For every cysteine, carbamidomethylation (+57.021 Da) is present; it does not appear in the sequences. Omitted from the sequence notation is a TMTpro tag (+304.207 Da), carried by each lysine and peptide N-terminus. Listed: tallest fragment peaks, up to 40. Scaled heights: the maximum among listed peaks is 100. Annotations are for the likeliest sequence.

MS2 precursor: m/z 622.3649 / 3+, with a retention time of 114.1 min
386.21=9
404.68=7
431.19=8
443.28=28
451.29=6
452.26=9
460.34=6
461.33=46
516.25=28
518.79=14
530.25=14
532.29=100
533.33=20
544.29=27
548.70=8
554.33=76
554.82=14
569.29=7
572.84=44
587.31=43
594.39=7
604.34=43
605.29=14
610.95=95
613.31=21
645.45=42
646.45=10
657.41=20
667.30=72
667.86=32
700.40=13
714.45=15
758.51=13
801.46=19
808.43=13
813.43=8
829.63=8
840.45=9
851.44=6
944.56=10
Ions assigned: 532.29 is y4, 610.95 is b8++, 554.33 is b7++, 667.30 is b9++, 645.45 is y5, 533.33 is y4 M+1, 518.79 is b6++, 530.25 is b2-H2O, 808.43 is b4, 758.51 is y6, 646.45 is y5 M+1, 944.56 is y8, 829.63 is y7, 404.68 is b4++
Top candidate: NELFIDALIPFLR [0.99]
PTMs: only the fixed ones
Elemental formula: C83[13C]7H142N18[15N]2O22
Calculated monoisotopic mass: 1864.0783 Da
Explained intensity: 50%
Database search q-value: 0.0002
Protein: Putative hydrolase (KY5_8058c, A0A291QNF2)
Residues: 270-282
Species: Streptomyces formicae
Observed mass: 1864.073 Da
Order not fixed by the main ion series: N1-F4, P10-R13

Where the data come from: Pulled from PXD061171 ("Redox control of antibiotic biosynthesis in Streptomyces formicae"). Sample source (organism): Streptomyces formicae. Recorded for this sample: material: whole-cell biomass; medium: SFM agar; time: 5 days growth. Digestion enzyme: trypsin. MS2 spectra: CID, acquired on Orbitrap Eclipse. Expect fragment mass errors of up to 0.5 m/z.